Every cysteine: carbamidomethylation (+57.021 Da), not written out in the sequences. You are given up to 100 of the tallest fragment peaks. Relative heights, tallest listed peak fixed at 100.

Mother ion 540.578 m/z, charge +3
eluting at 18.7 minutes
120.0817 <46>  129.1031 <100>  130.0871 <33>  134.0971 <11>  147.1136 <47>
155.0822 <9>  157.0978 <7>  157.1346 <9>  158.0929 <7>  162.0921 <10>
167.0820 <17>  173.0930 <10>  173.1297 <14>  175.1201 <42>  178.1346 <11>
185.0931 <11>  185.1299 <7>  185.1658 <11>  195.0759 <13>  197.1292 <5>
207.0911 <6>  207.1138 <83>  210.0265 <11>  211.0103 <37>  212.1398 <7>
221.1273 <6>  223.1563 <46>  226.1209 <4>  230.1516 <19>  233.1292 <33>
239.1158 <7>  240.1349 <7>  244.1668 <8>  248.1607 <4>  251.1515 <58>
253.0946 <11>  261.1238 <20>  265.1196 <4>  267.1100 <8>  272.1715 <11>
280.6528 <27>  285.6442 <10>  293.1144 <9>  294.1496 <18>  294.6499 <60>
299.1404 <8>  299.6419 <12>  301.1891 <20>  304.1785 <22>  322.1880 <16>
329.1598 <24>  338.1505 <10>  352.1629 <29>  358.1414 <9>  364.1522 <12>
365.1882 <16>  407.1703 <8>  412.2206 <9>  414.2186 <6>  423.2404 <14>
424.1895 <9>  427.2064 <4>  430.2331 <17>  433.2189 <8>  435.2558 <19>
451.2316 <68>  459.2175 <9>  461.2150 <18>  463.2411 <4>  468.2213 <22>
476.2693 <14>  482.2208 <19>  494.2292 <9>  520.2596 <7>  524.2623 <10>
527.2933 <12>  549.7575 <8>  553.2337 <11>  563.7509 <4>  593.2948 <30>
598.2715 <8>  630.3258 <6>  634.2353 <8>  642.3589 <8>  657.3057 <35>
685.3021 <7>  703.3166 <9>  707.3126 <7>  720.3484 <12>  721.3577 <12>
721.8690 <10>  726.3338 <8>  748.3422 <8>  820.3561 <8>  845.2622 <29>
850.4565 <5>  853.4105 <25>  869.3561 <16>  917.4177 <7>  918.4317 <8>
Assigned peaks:
y1 +K: 147.1136
y2 +M(ox): 294.1496
y3 +A: 365.1882
y4 +E: 494.2292
y6 +YY: 820.3561
y7 +P: 917.4177
y11^2: 685.3021
b2 +HL: 251.1515
b3 +A: 322.1880
b4 +E: 451.2316
b4^2: 226.1209
b5^2 +H: 294.6499
b6 +S(fo): 703.3166
b6^2: 352.1629
b8^2 +PY: 482.2208
b9^2 +Y: 563.7509
y1-H2O: 129.1031
y1-NH3: 130.0871
y2-CH4SO: 230.1516
y3-CH4SO: 301.1891
y4-CH4SO: 430.2331
y5-CH4SO: 593.2948
y7-CH4SO: 853.4105
b3-H2O: 304.1785
b4-H2O: 433.2189
b5-H2O^2: 285.6442
a2: 223.1563
a4: 423.2404
internal YEA: 364.1522
internal PYY: 424.1895
internal PYYE: 553.2337
Peptide call: HLAEHS(fo)PYYEAM(ox)K
Probability correct: 90%
PTMs: formylation on S6 and oxidation on M12 | Calculated monoisotopic mass: 1618.7086 Da | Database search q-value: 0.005 | Species: Homo sapiens | Observed mass: 1618.712 Da

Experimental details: Material from Homo sapiens was analysed. Sample details: strain: HEK293T; material: mitochondrial lysate pull-down; treatment: bait: TRAP1 ΔStrap (hyperactive ATPase). Protease used: trypsin. Instrument: Q Exactive; fragmentation: HCD.